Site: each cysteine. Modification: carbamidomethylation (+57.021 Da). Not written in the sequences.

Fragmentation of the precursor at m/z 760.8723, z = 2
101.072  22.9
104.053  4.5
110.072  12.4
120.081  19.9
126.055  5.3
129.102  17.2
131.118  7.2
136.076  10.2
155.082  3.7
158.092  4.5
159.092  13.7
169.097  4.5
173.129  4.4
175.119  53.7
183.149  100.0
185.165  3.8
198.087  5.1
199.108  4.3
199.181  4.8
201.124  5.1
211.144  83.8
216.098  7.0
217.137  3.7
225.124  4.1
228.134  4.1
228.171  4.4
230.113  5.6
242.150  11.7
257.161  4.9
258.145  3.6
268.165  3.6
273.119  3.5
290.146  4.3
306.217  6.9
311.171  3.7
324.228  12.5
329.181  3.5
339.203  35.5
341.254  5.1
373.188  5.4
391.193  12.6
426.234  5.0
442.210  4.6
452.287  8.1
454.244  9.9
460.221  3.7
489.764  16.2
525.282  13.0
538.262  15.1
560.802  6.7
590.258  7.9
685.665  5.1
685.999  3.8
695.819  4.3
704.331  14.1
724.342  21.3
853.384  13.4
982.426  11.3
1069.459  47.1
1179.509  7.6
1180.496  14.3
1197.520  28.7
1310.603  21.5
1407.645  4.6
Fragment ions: 175.119: y1, 290.146: y2, 391.193: y3, 538.262: y4, 724.342: y5, 853.384: y6, 982.426: y7, 1069.459: y8, 1197.520: y9, 1310.603: y10, 1407.645: y11, 704.331: y11^2+, 211.144: b2, 324.228: b3, 452.287: b4, 158.092: y1-NH3, 273.119: y2-NH3, 1179.509: y9-H2O, 1180.496: y9-NH3, 590.258: y9-H2O^2+, 695.819: y11-NH3^2+, 306.217: b3-H2O, 183.149: a2, 198.087: internal QS-H2O, 216.098: internal QS, 242.150: internal LQ, 311.171: internal LQS-H2O, 329.181: internal LQS, 339.203: internal PLQ, 426.234: internal PLQS, 101.072: imm Q, 120.081: imm F, 159.092: imm W
First choice: LPLQSEEWFTDR (0.99)
Chemical formula: C69H101N17O22; Calculated monoisotopic mass: 1519.7307 Da; Precursor error: -0.4 ppm; Bond coverage: 11 of 11; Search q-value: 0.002; Specificity: one end was not made by the enzyme

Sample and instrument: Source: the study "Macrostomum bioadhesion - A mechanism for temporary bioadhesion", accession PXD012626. Source species: Macrostomum lignano. The sample: strain: DV1. Protease for the digest: trypsin. Instrument used: Q Exactive. Fragmentation used: HCD.